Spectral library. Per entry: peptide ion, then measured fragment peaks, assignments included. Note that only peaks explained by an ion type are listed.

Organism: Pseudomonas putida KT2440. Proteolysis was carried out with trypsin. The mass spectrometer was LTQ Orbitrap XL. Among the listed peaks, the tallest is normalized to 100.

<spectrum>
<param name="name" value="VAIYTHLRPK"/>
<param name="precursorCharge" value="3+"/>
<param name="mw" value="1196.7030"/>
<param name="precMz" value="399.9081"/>
<mz>84.081 86.097 110.071 129.102 136.075 143.117 171.112 325.708 376.231 457.761 513.348 514.300 549.824 650.403 751.461 914.519</mz>
<h>9 100 12 48 18 43 16 10 7 20 7 13 22 7 11 3</h>
<label>"K-NH3 immonium" "L/I immonium" "H immonium" "y(1)-H2O" "Y immonium" "a(2)" "b(2)" "y(5)++" "y(6)++" "y(7)++" "y(4)" "y(8)++" "y(9)++" "y(5)" "y(6)" "y(7)"</label>
</spectrum>
Confidence in the match: confident